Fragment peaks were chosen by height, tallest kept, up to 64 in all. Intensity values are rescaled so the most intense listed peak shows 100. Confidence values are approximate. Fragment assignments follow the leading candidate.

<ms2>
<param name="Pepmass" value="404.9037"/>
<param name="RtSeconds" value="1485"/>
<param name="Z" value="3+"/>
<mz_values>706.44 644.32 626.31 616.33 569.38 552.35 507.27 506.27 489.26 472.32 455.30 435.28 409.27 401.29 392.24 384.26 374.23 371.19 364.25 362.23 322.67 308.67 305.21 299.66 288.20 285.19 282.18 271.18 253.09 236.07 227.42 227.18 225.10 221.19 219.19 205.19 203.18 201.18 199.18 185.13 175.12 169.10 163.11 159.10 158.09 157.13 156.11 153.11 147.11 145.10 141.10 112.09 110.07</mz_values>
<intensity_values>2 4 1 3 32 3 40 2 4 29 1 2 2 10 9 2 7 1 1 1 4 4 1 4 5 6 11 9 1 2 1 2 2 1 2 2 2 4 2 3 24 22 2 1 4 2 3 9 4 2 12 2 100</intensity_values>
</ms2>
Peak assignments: 175.12 y1 +R, 288.20 y2 +L, 401.29 y3 +I, 472.32 y4 +A, 569.38 y5 +P, 285.19 y5^2, 706.44 y6 +H, 392.24 b1 +[+304.2054]-S, 507.27 b2 +D, 644.32 b3 +H, 322.67 b3^2, 371.19 b4^2 +P, 158.09 y1-NH3, 271.18 y2-NH3, 384.26 y3-NH3, 455.30 y4-NH3, 552.35 y5-NH3, 489.26 b2-H2O, 364.25 a1, 616.33 a3, 141.10 int PA-CO, 157.13 int AI-CO, 169.10 int PA, 185.13 int AI, 199.18 int IL-CO, 225.10 int DH-CO, 227.18 int IL, 253.09 int DH, 282.18 int PAI, 110.07 imm. H, 112.09 imm. R-NH3
Candidate: [+304.2054]-SDHPAILR (confidence 99%)
Mods: an iTRAQ 8-plex tag on the N-terminus
Precursor error: -3.0 ppm
Cleavages seen: 7 of 7
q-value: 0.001
Protein match: Platelet-derived growth factor receptor beta (PDGFRB, A0A8C2NBM8)
Species: Capra hircus
Measured neutral mass: 1211.689 Da
Order not fixed by the main ion series: none

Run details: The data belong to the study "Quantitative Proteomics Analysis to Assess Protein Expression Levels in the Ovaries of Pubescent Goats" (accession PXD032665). Sample from Capra hircus. Sample conditions: strain: Anhui white goat; material: ovary; itraq mix: prepubertal and pubertal ovaries. Digested with trypsin. Spectra were acquired on Q Exactive HF.